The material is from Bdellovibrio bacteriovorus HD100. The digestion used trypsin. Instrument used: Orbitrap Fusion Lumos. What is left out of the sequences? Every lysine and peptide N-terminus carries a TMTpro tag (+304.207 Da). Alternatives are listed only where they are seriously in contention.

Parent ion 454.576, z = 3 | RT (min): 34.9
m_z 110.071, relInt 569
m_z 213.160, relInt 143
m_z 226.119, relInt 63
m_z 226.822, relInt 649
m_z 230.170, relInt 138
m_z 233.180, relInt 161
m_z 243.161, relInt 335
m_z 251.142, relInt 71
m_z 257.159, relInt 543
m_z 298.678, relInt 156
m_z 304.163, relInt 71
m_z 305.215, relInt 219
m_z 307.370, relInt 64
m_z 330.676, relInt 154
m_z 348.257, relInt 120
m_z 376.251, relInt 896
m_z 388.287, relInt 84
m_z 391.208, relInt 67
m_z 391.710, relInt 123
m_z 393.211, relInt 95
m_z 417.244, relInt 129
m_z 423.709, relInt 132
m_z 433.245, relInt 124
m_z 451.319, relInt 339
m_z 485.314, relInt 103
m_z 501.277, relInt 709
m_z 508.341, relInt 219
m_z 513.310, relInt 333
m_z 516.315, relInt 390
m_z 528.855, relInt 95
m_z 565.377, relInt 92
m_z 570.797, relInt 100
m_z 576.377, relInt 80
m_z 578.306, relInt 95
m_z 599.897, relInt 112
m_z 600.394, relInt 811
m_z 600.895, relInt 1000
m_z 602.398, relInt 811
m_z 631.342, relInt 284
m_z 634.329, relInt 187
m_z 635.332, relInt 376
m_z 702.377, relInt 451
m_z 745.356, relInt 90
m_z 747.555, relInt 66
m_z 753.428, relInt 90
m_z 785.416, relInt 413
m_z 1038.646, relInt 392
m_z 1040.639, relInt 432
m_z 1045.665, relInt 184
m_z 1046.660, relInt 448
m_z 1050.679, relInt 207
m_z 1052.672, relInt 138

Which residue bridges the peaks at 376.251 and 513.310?
Spacing 137.059 -> histidine (H), residue mass 137.059.

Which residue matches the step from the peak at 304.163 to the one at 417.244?
The gap is 113.081, which matches leucine or isoleucine (L/I), residue mass 113.084.

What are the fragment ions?
376.251	b1+
110.071	immonium H
257.159	b2++
702.377	y6+
785.416	y7-CH4SO+
516.315	y4+
513.310	b2+
631.342	y5+
305.215	tag ion
330.676	b3++
423.709	b5++
417.244	y3+
433.245	precursor-CH4SO+++
348.257	a1+
485.314	a2+
304.163	y2+

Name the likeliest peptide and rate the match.
1. AHM(+15.99)ADVLER (very strong, 99%)